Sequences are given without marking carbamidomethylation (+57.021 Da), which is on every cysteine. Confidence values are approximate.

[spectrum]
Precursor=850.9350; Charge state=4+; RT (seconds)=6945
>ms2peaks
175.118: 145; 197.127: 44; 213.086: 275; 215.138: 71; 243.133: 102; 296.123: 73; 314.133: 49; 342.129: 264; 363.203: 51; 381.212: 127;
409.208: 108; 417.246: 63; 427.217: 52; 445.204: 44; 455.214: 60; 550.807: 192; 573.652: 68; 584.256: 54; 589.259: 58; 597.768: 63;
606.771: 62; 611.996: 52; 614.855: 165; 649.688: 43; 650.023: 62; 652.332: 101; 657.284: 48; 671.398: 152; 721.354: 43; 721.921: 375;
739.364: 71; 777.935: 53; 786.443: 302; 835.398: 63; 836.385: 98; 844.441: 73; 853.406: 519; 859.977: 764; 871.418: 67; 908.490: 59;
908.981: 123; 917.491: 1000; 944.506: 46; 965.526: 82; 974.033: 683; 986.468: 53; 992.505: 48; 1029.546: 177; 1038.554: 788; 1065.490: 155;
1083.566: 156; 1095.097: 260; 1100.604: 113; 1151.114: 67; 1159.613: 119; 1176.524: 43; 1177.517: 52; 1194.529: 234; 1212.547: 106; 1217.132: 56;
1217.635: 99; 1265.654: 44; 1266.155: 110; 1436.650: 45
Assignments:
- 175.118: y1
- 197.127: int TL-18
- 213.086: int PD
- 215.138: int TL
- 243.133: int EI
- 296.123: b3-18
- 314.133: b3
- 342.129: int PDE
- 409.208: b4-18
- 417.246: y3
- 427.217: b4
- 445.204: int KN[Deamidated]SN
- 455.214: int PDEI
- 550.807: y9^2
- 573.652: y14^3
- 584.256: int PDEIE
- 597.768: b11-18^2
- 606.771: b11^2
- 611.996: y15^3
- 614.855: y10^2
- 649.688: y16^3
- 650.023: y16^3 isotope
- 652.332: b6-18
- 671.398: y11^2
- 721.921: y12^2
- 739.364: b7-18
- 777.935: y13-17^2
- 786.443: y13^2
- 853.406: b8-18
- 859.977: y14^2
- 871.418: b8
- 908.490: y15-18^2
- 908.981: y15-17^2
- 917.491: y15^2
- 965.526: y16-17^2
- 974.033: y16^2
- 1029.546: y17-18^2
- 1038.554: y17^2
- 1065.490: b10-18
- 1095.097: y18^2
- 1100.604: y9
- 1151.114: y19-17^2
- 1159.613: y19^2
- 1194.529: b11-18
- 1212.547: b11
- 1217.132: y20^2
- 1217.635: y20^2 isotope
- 1265.654: y21^2
- 1266.155: y21^2 isotope
- 1436.650: b13-18
Putative peptide: EPSLKN[Deamidated]SNPDEIEIDFETLKPSTLRELER - 70%; else EPSLKNSN[Deamidated]PDEIEIDFETLKPSTLRELER - 25%
Protein match: Bromodomain-containing protein 4 (BRD4, O60885)
Precursor neutral mass: 3399.711 Da

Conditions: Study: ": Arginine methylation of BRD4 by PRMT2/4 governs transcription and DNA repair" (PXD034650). The specimen is from Homo sapiens. The sample: strain: HEK293T; material: Myc-BRD4 immunoprecipitate gel band; genotype: overexpression of Myc-BRD4. Cleaved with trypsin. Mass spectrometer Orbitrap Fusion Lumos, fragmentation HCD.